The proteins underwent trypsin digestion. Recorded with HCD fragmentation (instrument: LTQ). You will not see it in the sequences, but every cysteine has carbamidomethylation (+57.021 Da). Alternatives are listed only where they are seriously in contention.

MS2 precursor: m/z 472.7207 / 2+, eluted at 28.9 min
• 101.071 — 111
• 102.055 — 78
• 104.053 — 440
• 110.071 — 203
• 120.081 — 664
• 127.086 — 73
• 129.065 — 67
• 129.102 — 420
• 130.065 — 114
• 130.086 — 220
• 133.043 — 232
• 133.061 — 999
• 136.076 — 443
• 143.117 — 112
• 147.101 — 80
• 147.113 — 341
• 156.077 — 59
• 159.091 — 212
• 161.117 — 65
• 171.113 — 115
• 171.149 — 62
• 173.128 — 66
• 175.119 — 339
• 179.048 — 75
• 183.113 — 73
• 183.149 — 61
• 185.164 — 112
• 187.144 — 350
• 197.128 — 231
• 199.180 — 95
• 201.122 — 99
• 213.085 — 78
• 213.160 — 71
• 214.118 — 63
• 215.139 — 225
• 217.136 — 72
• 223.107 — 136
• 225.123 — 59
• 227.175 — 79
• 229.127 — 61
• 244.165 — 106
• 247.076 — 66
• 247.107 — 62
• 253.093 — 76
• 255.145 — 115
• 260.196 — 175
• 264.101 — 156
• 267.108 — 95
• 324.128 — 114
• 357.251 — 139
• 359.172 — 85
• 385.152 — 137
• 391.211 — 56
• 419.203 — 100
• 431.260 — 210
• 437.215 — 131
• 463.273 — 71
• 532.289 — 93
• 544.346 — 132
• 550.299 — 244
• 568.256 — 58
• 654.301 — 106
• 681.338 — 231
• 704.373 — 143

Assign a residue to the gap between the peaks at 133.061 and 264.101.
Gap: 131.040 | Match: methionine (M) | Residue mass: 131.040

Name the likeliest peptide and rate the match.
EHGLLMMN
Confidence: 0.99

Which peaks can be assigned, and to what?
102.055,a1
104.053,immonium M
110.071,immonium H
133.061,y1
247.076,y2-NH3
264.101,y2
267.108,b2
324.128,b3
419.203,b4-H2O
437.215,b4
532.289,b5-H2O
550.299,b5
681.338,b6

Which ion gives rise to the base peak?
The m/z 133.061 peak is y1, meaning the last residue (N), charge 1+.

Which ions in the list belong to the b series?
b2, b3, b4, b5 and b6.